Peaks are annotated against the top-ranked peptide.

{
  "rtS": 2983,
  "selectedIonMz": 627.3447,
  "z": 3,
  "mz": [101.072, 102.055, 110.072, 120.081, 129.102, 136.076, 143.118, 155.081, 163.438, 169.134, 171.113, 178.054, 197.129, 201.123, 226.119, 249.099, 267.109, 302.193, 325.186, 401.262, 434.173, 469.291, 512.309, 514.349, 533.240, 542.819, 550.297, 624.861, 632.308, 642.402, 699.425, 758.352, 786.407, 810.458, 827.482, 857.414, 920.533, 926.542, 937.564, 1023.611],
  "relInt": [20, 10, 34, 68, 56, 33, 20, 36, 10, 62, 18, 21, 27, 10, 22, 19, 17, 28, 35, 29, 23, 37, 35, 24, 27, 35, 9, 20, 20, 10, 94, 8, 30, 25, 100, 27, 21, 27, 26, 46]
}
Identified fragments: 827.482 is y8, 699.425 is y7, 1023.611 is y10, 512.309 is y10^2, 325.186 is internal-PVQ, 857.414 is b9, 533.240 is b5, 926.542 is y9, 810.458 is y8-NH3, 434.173 is b4, 226.119 is internal-PGA, 101.072 is imm. Q, 632.308 is b6, 624.861 is y13^2, 642.402 is y6
Leading candidate: TNM(+15.99)AVVPGAPVQGLVARPS
Chance of being right: 90%
PTMs: oxidation on M3
Formula: C81H138N24O25S
Calculated mass: 1878.9986 Da
Precursor mass error: +7.3 ppm
Share of listed intensity explained: 44%
Cleavages seen: 8 of 18
Precursor neutral mass: 1879.012 Da
Peptide ends: one end was not made by the enzyme
Order taken from the database: T1-A4, P7-A9, L14-S19

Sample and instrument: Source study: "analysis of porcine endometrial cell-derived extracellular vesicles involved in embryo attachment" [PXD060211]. The sample derives from Sus scrofa domesticus. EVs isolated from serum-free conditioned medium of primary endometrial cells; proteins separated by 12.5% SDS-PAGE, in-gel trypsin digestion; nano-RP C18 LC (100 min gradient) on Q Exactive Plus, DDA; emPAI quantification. Sample details: strain: primary endometrial cells; material: extracellular vesicles from cell culture medium; medium: DMEM without fetal bovine serum. Proteolysis: trypsin.